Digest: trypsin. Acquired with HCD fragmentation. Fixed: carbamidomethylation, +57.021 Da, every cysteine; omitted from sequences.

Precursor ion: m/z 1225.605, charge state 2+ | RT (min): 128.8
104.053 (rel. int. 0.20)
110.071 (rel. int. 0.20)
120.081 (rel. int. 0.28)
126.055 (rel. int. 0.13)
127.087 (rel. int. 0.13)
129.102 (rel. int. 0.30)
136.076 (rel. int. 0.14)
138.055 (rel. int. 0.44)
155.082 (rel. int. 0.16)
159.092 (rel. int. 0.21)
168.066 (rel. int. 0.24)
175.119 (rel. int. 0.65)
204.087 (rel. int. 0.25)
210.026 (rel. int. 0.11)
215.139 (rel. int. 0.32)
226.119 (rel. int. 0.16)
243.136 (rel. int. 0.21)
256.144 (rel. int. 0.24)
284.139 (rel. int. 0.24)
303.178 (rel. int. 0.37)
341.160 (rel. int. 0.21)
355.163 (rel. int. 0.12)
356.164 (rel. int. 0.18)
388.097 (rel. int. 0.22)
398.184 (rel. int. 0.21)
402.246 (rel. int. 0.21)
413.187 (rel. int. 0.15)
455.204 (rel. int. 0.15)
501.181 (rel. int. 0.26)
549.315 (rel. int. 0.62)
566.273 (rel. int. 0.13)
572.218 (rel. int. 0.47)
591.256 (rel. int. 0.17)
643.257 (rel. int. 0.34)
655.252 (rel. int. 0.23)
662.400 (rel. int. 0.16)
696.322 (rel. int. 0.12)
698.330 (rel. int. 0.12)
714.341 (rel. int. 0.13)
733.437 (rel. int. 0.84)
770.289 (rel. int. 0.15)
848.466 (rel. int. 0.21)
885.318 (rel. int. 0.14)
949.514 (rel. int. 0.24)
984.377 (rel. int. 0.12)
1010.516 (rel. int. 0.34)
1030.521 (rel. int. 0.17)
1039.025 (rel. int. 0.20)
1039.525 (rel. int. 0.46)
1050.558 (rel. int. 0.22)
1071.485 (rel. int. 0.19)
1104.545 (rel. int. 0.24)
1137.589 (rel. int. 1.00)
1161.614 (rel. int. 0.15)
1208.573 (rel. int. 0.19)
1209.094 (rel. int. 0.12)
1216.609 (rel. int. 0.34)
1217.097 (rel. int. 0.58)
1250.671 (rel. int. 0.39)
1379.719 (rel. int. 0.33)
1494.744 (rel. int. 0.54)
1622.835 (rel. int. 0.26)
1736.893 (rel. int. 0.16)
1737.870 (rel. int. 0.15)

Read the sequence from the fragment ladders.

The precursor appears at m/z 1225.605 with charge 2+; its neutral mass is 2449.195 Da.

y ions in order from the C-terminus, measured from water plus a proton (19.018):
y1 175.119: +156.101 = R
y2 303.178: +128.059 = Q
y3 402.246: +99.068 = V
y4 549.315: +147.069 = F
y5 662.400: +113.085 = L/I
y6 733.437: +71.037 = A
y7 848.466: +115.029 = D
y8 949.514: +101.048 = T
y9 1050.558: +101.044 = T
y10 1137.589: +87.031 = S
y11 1250.671: +113.082 = L/I
y12 1379.719: +129.048 = E
y13 1494.744: +115.025 = D
y14 1622.835: +128.091 = K
y15 1736.893: +114.058 = N
Gap from the last y ion to MH+: 713.31 = a gap, not read here

b series (read from the N-terminus; start 1.007, a proton):
b2 243.136: +242.129 = a gap that fits E + L/I, or K + N (order open)
b(n) 1071.485: +828.349 = a gap, not read here

Between the cleavages of b 243.136 and y 1736.893, by the precursor mass: 471.18 = a gap, not read here

Sequence with mass gaps: [242.129 Da][471.18 Da]NKDELSTTDALFVQR. Any L could be I.

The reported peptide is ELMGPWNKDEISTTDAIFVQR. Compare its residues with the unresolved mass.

The gap of 242.129 is EL, calculated 242.127.
The gap of 471.18 is MGPW, calculated 471.194.
Its calculated mass is 2449.195 Da, and the precursor gives 2449.195.

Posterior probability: 99%
Explained peaks: imm(M) 104.053, imm(F) 120.081, int(GP-CO) 127.087, int(GP) 155.082, imm(W) 159.092, y1 175.119, a2 215.139, b2 243.136, int(PW-CO) 256.144, int(PW) 284.139, y2 303.178, int(GPW) 341.160, b3-H2O 356.164, int(PWN) 398.184, y3 402.246, b4-H2O 413.187, int(GPWN) 455.204, y4 549.315, y5 662.400, b6-H2O 696.322, y6 733.437, y7 848.466, y8 949.514, y17++ 1010.516, y18-NH3++ 1030.521, y18++ 1039.025, y18++ iso1 1039.525, y9 1050.558, b9 1071.485, y19++ 1104.545, y10 1137.589, precursor-H2O++ 1216.609, precursor-NH3++ 1217.097, y11 1250.671, y12 1379.719, y13 1494.744, y14 1622.835, y15 1736.893